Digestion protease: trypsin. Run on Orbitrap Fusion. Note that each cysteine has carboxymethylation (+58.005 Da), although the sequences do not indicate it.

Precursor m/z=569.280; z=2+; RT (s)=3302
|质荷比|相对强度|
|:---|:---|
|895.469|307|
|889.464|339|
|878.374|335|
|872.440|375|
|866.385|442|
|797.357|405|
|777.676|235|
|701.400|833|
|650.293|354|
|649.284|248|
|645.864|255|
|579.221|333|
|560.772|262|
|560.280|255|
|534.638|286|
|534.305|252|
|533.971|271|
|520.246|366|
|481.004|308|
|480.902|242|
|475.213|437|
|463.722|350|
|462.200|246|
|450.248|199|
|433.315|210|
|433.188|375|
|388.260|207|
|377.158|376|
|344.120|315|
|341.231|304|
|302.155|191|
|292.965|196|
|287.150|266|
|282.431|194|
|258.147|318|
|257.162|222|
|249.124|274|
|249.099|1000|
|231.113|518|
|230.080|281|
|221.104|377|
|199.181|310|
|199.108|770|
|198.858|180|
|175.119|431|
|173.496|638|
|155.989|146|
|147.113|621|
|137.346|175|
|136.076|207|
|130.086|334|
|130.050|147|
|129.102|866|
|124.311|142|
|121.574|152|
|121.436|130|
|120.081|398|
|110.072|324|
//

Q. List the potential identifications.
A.
1. [Gln->pyro-Glu]-QHQSDVEALK	secure, 99%

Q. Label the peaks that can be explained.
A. b2 (249.099); y1-H2O (129.102); y1 (147.113); a2 (221.104); b3 (377.158); y8-NH3 (872.440); y8 (889.464); b8 (878.374); y1-NH3 (130.086); b5 (579.221); H immonium (110.072); precursor-NH3^2 (560.772); precursor-H2O^2 (560.280)